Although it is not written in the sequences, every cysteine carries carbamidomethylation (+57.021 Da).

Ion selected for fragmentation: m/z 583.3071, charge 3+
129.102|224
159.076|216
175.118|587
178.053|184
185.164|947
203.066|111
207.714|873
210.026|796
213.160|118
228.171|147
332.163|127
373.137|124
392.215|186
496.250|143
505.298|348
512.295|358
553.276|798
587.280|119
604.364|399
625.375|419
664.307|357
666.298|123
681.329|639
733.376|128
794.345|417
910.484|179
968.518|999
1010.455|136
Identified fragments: 175.118 -> y1 | 496.250 -> y4 | 553.276 -> y5 | 681.329 -> y6 | 1010.455 -> y9 | 512.295 -> b4 | 625.375 -> b5 | 968.518 -> b8 | 664.307 -> y6-NH3 | 332.163 -> y6-H2O^2
Possible peptides:
  LRNQLLDDVQGGYTR: 99%
Formula: C74H122N24O25
Calculated mass: 1746.9013 Da
Backbone bonds with an ion: 8 of 14
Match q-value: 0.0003
Residues the ladder does not order: L1-Q4, G12-T14

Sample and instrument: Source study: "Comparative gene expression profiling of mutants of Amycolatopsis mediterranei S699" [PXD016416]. The sample was sourced from Amycolatopsis mediterranei S699. The sample: material: cells. Cleavage enzyme: trypsin. Recorded on Q Exactive.